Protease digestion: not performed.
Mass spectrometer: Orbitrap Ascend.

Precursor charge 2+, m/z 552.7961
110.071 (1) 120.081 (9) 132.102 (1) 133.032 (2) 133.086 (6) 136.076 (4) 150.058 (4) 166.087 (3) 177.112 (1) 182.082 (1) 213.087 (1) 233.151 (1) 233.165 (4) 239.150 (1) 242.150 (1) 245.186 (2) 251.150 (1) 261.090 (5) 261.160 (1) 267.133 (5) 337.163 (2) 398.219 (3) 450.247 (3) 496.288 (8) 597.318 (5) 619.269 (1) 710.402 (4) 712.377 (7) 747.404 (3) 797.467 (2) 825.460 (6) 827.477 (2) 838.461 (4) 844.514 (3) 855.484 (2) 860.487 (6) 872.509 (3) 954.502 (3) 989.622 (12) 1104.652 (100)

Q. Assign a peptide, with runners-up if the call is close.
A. AQHLFIQTF [high]

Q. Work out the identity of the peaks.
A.
110.071 → immonium H
120.081 → immonium F
166.087 → y1+
267.133 → y2+
337.163 → b3+
450.247 → b4+
597.318 → b5+
710.402 → b6+
838.461 → b7+
Probably co-isolated: FLHSLNIEM (2+, m/z 552.28): y1+ 150.058, b2+ 261.160, b3+ 398.219, b6+ 712.377, b7+ 825.460, b8+ 954.502